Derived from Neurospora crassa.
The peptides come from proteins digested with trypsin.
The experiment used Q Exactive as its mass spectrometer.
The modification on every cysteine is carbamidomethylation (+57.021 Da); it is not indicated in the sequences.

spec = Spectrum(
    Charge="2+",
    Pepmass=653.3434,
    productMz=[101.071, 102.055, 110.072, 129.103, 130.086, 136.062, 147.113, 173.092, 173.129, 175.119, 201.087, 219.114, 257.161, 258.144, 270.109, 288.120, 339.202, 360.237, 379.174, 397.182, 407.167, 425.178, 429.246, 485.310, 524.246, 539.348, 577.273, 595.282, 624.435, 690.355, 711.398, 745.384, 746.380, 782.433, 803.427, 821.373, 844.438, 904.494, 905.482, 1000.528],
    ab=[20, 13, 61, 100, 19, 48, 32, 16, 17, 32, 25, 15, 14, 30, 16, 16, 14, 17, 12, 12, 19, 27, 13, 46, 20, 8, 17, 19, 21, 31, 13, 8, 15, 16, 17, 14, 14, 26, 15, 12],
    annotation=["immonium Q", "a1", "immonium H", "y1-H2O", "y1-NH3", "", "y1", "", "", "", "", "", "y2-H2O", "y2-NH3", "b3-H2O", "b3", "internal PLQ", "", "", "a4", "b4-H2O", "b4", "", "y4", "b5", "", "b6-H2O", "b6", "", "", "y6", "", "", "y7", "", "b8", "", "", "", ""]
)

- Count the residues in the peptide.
  12 residues long.

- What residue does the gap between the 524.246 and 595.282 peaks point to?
  The observed gap, 71.036, agrees with the residue mass of alanine (A), 71.037.

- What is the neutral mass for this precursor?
  The neutral mass is 1304.672 Da, from (m/z − 1.00728) × 2.

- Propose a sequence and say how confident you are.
  ESAHVAPEPLQK (confidence 99%)